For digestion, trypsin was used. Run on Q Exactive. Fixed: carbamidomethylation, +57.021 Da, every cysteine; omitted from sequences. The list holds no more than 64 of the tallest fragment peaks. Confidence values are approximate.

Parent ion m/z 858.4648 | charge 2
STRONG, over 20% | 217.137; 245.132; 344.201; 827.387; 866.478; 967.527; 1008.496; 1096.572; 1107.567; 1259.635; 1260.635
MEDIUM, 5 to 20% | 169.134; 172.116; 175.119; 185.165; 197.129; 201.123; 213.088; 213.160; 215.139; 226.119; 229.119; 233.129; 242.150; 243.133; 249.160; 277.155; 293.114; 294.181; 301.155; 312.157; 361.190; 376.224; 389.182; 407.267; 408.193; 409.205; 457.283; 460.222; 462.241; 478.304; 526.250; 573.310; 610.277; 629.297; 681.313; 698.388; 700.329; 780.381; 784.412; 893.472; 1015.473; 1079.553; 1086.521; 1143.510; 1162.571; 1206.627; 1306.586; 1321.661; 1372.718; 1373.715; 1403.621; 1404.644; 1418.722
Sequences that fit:
1. MLVLYETPAGYALFK (near certain, 99%)
Modified residues: none
Chemical formula: C83H126N16O21S
Precursor error: +8.5 ppm
Explained intensity: 54%
Stretches of unproven order: M1-L2, P8-A9, G10-Y11, F14-K15
Fragment assignments: [(185.165, "int. LV-CO"), (213.160, "int. LV"), (217.137, "a2"), (226.119, "int. PAG"), (245.132, "b2"), (277.155, "y2-NH3"), (293.114, "int. YE"), (294.181, "y2"), (344.201, "b3"), (376.224, "int. VLY"), (389.182, "int. PAGY"), (407.267, "y3"), (457.283, "b4"), (460.222, "int. PAGYA"), (478.304, "y4"), (698.388, "y6"), (866.478, "y8"), (967.527, "y9"), (1079.553, "y10-NH3"), (1096.572, "y10"), (1259.635, "y11"), (1260.635, "y11 M+1"), (1372.718, "y12"), (1373.715, "y12 M+1")]